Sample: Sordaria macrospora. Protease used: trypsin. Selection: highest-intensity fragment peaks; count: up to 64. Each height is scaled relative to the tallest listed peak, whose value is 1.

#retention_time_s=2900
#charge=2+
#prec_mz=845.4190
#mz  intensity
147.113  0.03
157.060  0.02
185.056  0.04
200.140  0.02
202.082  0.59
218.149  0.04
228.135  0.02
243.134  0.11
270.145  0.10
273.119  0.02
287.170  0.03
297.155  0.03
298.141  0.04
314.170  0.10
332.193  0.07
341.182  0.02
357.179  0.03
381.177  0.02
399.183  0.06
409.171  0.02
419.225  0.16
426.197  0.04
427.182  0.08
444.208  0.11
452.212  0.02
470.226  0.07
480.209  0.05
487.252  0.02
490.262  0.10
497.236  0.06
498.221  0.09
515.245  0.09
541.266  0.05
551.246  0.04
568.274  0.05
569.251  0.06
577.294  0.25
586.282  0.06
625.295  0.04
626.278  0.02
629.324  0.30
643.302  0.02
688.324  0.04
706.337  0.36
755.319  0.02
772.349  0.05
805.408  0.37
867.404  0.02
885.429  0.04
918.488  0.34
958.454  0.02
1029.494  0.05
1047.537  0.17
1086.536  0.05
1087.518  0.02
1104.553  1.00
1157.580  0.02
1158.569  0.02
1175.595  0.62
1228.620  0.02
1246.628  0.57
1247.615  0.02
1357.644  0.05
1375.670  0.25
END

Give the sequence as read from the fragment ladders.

The neutral mass of the precursor (m/z 845.4190, 2+) is 1688.823 Da.

y series, C-terminal residue first, counted from water plus a proton (19.018):
y1 147.113: +128.095 = K
y2 218.149: +71.036 = A
y3 332.193: +114.044 = N
y4 419.225: +87.032 = S
y5 490.262: +71.037 = A
y6 577.294: +87.032 = S
y7 706.337: +129.043 = E
y8 805.408: +99.071 = V
y9 918.488: +113.080 = L/I
y10 1047.537: +129.049 = E
y11 1104.553: +57.016 = G
y12 1175.595: +71.042 = A
y13 1246.628: +71.033 = A
y14 1375.670: +129.042 = E
What is left from the last y ion to MH+: 314.16 = tentatively K + W, order unknown

b ions, from the N-terminus, starting at a proton (1.007):
b2 202.082: +201.075 = tentatively N + S, order unknown
b4 444.208: +242.126 = tentatively E + L/I, or K + N, order unknown
b5 515.245: +71.037 = A
b6 586.282: +71.037 = A
b7 643.302: +57.020 = G
b8 772.349: +129.047 = E
b9 885.429: +113.080 = L/I

Joining the ladders at b 202.082 and y 1375.670: 113.09 = L/I

From these steps alone: {201.075}LEAAGELVESASNAK. L stands for leucine or isoleucine, which have the same mass.

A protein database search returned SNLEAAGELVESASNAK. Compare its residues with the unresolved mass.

SN accounts for the 201.075 gap (calc. 201.075).
Whole peptide: calculated 1688.822 Da, measured 1688.823.

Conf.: 99%
Peaks accounted for: 147.113 y1, 185.056 b2-NH3, 200.140 y2-H2O, 202.082 b2, 218.149 y2, 228.135 NL internal, 243.134 LE internal, 273.119 ASN internal, 287.170 a3, 297.155 b3-H2O, 298.141 b3-NH3, 314.170 LEA internal, 332.193 y3, 357.179 NLE internal, 419.225 y4, 426.197 b4-H2O, 427.182 b4-NH3, 444.208 b4, 487.252 a5, 490.262 y5, 497.236 b5-H2O, 498.221 b5-NH3, 515.245 b5, 568.274 b6-H2O, 569.251 b6-NH3, 577.294 y6, 586.282 b6, 625.295 b7-H2O, 626.278 b7-NH3, 643.302 b7, 688.324 y7-H2O, 706.337 y7, 755.319 b8-NH3, 772.349 b8, 805.408 y8, 885.429 b9, 918.488 y9, 1047.537 y10, 1086.536 y11-H2O, 1087.518 y11-NH3, 1104.553 y11, 1157.580 y12-H2O, 1158.569 y12-NH3, 1175.595 y12, 1228.620 y13-H2O, 1246.628 y13, 1375.670 y14